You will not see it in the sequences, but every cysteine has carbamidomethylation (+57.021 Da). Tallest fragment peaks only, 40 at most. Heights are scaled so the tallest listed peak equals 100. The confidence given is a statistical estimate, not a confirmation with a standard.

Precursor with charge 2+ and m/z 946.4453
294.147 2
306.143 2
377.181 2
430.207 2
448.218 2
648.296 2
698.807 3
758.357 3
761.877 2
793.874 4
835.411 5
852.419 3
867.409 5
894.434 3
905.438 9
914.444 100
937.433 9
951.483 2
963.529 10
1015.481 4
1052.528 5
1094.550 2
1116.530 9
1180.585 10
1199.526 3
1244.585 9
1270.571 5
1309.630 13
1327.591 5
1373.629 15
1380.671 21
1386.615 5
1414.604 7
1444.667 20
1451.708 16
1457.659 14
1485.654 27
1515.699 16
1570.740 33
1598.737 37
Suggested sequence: unknown
Measured neutral mass: 1890.876 Da

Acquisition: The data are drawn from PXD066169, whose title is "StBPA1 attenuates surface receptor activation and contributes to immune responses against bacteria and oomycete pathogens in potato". The sample was sourced from Solanum tuberosum. GST-StBPA incubated with MBP-StBAK1 kinase domain (30°C, 40 min); FASP digestion with DTT/IAM and trypsin; nanoAcquity nanoLC on a C18 column with a 65 min gradient; Q Exactive, data-dependent top-10 MS/MS. Experimental condition: material: recombinant protein (GST-StBPA) in vitro kinase reaction; treatment: MBP-StBAK1 kinase domain. Digestion protease: trypsin. Instrument | Q Exactive.